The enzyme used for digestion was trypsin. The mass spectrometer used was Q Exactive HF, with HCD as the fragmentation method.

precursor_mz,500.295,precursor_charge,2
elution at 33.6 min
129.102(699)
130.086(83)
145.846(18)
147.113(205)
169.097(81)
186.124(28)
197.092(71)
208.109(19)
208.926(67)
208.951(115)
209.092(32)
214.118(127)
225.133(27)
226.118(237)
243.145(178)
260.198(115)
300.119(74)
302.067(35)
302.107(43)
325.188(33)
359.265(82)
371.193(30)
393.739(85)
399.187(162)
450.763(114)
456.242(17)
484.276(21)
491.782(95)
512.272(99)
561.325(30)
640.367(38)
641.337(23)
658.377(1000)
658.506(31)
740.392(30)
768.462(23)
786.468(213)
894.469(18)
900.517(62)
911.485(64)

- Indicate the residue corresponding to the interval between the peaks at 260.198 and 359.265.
  The gap comes to 99.067. The residue that fits is valine (V), residue mass 99.068.

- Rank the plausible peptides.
  1) VNKPSDVLK (prob. 99%)

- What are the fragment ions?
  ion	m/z
y1	147.113
y2	260.198
y3	359.265
y5	561.325
y6	658.377
y7	786.468
y7^2	393.739
y8	900.517
y8^2	450.763
b2	214.118
b7	740.392
y1-H2O	129.102
y1-NH3	130.086
y6-H2O	640.367
y7-H2O	768.462
b2-NH3	197.092
b3-NH3	325.188
a2	186.124
prec-NH3^2	491.782
internal-NK	243.145
internal-PSD	300.119
internal-PSDV	399.187
internal-PSDVL	512.272

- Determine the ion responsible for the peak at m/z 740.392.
  The peak at m/z 740.392 comes from b7, that is, the first 7 residues (VNKPSDV), charge 1+.